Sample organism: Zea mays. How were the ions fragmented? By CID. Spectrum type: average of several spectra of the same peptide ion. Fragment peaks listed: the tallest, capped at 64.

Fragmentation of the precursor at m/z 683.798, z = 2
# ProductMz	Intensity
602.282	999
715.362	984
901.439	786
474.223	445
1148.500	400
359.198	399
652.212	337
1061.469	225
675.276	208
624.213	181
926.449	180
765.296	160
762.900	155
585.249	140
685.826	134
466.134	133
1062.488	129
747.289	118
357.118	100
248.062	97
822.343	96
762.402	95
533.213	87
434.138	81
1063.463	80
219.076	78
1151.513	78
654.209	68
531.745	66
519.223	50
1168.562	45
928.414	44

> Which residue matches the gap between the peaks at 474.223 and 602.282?
The observed gap, 128.059, agrees with the residue mass of glutamine (Q), 128.059.

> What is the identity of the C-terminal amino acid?
R = arginine.

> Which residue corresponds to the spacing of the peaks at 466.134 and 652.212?
Observed 186.078, residue mass 186.079, matched to tryptophan (W).

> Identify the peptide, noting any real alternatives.
1) SMSC(cam)WIQDPSR	0.99

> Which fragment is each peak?
359.198 y3; 474.223 y4; 602.282 y5; 715.362 y6; 901.439 y7; 1061.469 y8; 1148.500 y9; 219.076 b2; 466.134 b4; 652.212 b5; 765.296 b6; 585.249 y5-NH3; 747.289 b6-H2O; 624.213 a5; 675.276 prec-NH3²⁺; 248.062 internal-SC(cam); 434.138 internal-SC(cam)W; 1062.488 y8 M+1

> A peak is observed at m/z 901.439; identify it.
The peak at m/z 901.439 is assigned to y7, which represents the last 7 residues (WIQDPSR), charge 1+.

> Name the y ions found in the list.
y3, y4, y5, y6, y7, y8 and y9.

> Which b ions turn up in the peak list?
b2, b4, b5 and b6.